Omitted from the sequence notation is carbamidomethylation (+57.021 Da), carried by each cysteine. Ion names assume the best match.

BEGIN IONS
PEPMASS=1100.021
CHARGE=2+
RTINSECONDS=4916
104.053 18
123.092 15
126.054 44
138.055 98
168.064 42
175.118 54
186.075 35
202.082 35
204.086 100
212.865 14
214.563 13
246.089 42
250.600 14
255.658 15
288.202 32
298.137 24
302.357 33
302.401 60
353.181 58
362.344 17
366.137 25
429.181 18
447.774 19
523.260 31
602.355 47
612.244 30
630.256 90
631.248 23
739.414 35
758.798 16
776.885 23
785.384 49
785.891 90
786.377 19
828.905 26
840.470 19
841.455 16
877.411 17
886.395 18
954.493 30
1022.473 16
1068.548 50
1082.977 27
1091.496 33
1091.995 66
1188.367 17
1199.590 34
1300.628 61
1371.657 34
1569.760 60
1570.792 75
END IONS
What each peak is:
104.05  Imm-M
175.12  y_1+
202.08  NS internal
246.09  MN internal
288.20  y_2+
298.14  b_3+
429.18  b_4+
602.36  y_5+
612.24  b_6-H2O+
630.26  b_6+
739.41  y_6+
776.89  y_14-NH3++
785.38  y_14++
785.89  y_14++ isotope
828.91  y_15++
840.47  y_7+
877.41  y_16-NH3++
954.49  y_8+
1068.55  y_9+
1091.50  precursor-NH3++
1092.00  precursor-NH3++ isotope
1199.59  y_10+
1300.63  y_11+
1371.66  y_12+
1569.76  y_14+
Rank 1: (pyro)-QSVMNSPTATMNNTHSNILR (confidence 0.99)
Mods: cyclisation to pyroglutamate on the N-terminus
Chemical formula: C89H147N29O32S2
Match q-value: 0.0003
Measured neutral mass: 2198.027 Da
Residues the ladder does not order: Q1-V3, P7-T8, S16-I18

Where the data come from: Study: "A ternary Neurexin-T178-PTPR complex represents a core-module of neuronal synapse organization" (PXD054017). The study's record names Mus musculus and Rattus norvegicus. Recorded for this sample: material: brain membrane fraction; treatment: none (input membranes); method: Q Exactive HF-X, HCD top25. Cleaved with trypsin. The method of fragmentation was HCD.